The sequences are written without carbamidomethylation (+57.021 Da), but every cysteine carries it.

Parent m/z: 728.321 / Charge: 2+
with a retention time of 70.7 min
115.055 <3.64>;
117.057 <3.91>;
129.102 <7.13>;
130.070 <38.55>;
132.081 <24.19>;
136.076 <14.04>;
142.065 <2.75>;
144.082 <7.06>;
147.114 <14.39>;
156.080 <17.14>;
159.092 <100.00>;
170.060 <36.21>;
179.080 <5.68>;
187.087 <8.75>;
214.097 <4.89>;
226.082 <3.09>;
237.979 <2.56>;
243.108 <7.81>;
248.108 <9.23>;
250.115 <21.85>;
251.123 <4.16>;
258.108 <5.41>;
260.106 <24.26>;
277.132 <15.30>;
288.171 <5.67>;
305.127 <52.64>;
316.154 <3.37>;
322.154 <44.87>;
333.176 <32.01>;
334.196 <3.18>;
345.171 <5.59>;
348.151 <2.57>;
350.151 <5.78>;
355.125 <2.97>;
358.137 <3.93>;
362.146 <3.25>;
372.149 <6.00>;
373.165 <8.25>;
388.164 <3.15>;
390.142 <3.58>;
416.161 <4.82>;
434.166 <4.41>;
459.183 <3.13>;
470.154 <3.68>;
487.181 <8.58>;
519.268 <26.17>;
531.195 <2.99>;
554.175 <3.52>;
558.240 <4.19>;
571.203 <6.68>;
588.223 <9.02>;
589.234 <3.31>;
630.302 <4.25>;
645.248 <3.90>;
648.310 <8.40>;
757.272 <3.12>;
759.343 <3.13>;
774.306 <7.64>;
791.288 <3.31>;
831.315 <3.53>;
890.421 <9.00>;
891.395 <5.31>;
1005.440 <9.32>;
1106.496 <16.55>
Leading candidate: WYTDNQEWWK
Estimated confidence: almost certain
Runners-up: n/a
Molecular formula: C70H86N16O19 | Calculated mass: 1454.6255 Da | Share of listed intensity explained: 38% | Bond coverage: 6 of 9 | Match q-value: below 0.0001 | Protein match: dTDP-glucose 4,6-dehydratase (cps2N, Q04MA3) | Taxon: Streptococcus pneumoniae
Annotated peaks:
129.102 → y1-H2O
136.076 → immonium Y
147.114 → y1
159.092 → immonium W
322.154 → a2
350.151 → b2
358.137 → internal DNQ
459.183 → internal TDNQ
487.181 → internal DNQE
519.268 → y3
630.302 → y4-H2O
648.310 → y4
759.343 → y5-NH3
890.421 → y6
1005.440 → y7
1106.496 → y8

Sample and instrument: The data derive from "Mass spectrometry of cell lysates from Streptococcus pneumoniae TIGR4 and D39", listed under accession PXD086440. Species in the dataset: Streptococcus pneumoniae TIGR4 and Streptococcus pneumoniae D39. Conditions of this sample: strain: D39; genotype: wild type; material: cell lysate; extract: size-exclusion fractions 4-5, >10 kDa, SDS-PAGE band. Cleavage enzyme: trypsin. Spectra were acquired on Q Exactive HF.